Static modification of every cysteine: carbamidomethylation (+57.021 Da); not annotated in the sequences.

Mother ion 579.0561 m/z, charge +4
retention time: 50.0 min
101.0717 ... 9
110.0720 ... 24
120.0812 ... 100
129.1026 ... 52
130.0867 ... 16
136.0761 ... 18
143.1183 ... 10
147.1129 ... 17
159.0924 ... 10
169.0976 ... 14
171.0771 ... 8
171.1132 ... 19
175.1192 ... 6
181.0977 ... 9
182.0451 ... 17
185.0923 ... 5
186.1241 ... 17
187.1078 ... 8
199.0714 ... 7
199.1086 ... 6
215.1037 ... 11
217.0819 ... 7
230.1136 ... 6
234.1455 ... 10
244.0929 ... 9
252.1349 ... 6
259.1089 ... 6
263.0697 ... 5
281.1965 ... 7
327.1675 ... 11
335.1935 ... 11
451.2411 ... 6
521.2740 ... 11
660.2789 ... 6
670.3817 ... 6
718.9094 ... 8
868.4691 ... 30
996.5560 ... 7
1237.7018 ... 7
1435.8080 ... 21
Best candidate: VDTTDQFAPTAGIKPLHWTSK
Est. probability: 0.99
Alternatives: n/a
Modified residues: none; Mass error: +6.6 ppm; Explained intensity: 81%; Observed mass: 2312.195 Da; Residues whose order the peaks leave open: V1-D2, T3-Q6, F7-A8, P9-T10, A11-I13, P15-H17
Identified fragments: y1 (147.1129), y2 (234.1455), y3 (335.1935), y4 (521.2740), y7 (868.4691), y8 (996.5560), y11 (1237.7018), y13 (1435.8080), b2 (215.1037), b6 (660.2789), y1-H2O (129.1026), y1-NH3 (130.0867), y3-H2O(2+) (159.0924), y4-H2O(2+) (252.1349), a2 (187.1078), internal GI-CO (143.1183), internal AP (169.0976), internal GI (171.1132), internal PT-H2O (181.0977), internal DT-H2O (199.0714), internal PT (199.1086), internal DT (217.0819), internal TAG (230.1136), internal DQ (244.0929), internal PTAG (327.1675), immonium Q (101.0717), immonium H (110.0720), immonium F (120.0812)

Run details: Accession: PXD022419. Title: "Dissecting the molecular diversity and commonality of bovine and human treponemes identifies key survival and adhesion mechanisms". The enzyme used for digestion was trypsin. Note that the instrument was Q Exactive.